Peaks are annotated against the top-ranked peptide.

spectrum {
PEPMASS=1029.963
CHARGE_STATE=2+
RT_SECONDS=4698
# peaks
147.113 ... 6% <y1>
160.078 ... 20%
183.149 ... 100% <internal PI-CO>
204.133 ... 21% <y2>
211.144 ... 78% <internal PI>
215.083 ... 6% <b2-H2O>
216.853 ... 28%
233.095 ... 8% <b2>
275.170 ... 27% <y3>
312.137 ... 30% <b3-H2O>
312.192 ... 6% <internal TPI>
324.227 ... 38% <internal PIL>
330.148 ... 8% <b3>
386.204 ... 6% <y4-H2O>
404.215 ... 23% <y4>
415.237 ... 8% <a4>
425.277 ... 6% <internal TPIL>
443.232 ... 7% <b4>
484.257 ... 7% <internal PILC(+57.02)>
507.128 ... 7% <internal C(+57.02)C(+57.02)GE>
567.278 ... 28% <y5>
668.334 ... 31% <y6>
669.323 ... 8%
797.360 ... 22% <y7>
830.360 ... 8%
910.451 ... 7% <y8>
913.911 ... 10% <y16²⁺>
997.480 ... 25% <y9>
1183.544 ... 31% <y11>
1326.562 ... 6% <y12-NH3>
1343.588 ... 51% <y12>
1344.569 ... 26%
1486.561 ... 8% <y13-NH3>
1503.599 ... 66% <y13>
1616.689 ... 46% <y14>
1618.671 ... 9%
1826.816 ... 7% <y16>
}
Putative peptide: MTPILC(+57.02)C(+57.02)GESLETYEAGK
Estimated confidence: very strong
Calculated monoisotopic mass: 2057.9108 Da
Share of listed intensity explained: 88%
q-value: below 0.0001
Order not fixed by the main ion series: M1-T2, G8-E9

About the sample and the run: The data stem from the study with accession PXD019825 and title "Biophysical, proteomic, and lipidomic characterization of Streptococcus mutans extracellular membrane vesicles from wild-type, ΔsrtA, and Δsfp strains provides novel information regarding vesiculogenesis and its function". Species: Streptococcus mutans serotype C. The sample: material: cytoplasmic membrane; medium: Terleckyj defined medium; genotype: sfp deletion. The peptides result from digestion with trypsin. Spectrometer: Q Exactive HF.